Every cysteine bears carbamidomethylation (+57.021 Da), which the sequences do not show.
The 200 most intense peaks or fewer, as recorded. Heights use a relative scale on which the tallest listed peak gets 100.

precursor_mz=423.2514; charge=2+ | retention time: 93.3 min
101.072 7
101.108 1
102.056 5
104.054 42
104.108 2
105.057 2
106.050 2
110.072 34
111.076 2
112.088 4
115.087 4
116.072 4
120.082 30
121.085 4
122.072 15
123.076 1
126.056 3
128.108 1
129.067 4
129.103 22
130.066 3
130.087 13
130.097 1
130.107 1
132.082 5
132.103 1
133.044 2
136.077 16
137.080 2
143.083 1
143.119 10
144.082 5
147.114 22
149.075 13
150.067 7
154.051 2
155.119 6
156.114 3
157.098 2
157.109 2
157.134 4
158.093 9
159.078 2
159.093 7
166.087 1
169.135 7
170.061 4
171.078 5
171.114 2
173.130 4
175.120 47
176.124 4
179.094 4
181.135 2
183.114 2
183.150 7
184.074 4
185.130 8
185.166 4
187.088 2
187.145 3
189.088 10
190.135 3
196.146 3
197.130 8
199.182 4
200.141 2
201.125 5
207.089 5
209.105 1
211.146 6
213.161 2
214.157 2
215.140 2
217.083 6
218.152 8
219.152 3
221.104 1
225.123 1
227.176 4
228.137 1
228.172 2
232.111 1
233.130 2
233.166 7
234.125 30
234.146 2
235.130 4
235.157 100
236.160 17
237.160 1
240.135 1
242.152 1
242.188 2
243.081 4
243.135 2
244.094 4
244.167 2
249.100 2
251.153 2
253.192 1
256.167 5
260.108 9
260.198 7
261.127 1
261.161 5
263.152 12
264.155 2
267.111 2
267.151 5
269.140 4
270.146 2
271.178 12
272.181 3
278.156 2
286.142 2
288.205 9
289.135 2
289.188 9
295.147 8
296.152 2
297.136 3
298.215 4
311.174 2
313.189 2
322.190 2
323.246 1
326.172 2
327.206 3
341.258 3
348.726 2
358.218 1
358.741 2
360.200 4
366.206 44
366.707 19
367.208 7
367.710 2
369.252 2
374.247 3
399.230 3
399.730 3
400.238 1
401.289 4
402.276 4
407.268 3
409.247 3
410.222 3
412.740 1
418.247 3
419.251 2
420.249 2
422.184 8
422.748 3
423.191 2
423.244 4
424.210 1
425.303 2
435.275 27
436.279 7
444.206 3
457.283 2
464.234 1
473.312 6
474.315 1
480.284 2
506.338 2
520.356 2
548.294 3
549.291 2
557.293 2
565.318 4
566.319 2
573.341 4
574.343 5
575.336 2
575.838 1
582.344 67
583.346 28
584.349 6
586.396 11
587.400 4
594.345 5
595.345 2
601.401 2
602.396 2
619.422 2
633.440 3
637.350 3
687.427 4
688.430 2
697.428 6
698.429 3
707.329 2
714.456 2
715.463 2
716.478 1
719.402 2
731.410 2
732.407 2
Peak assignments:
immonium Q 101.072
immonium K 101.108
immonium M 104.054
immonium M M+1 105.057
y1-H2O 129.103
y1-NH3 130.087
y1 147.114
y2-H2O 200.141
y2-NH3 201.125
y2 218.152
a2 232.111
y5++ 237.160
b2-NH3 243.081
b2 260.108
y3-H2O 271.178
y3-H2O M+1 272.181
y3 289.188
y4 402.276
y5 473.312
y5 M+1 474.315
y6 586.396
y6 M+1 587.400
y7-NH3 697.428
y7-NH3 M+1 698.429
y7 714.456
Interpretation: MQLALAAK
Certainty: 90%
Error: +4.9 ppm
Explained intensity: 17%
Bond coverage: 7 of 7
From protein: ATP synthase subunit 9, mitochondrial (ATP9, Q9B8D5)
Protein positions: 1-8
Measured neutral mass: 844.488 Da

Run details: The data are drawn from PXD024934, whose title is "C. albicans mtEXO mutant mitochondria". Sample origin: Candida albicans. Experimental condition: material: isolated mitochondria; extract: FASP trypsin digest. Peptides were produced with trypsin as the protease. Recorded with HCD fragmentation (instrument: LTQ Orbitrap Elite).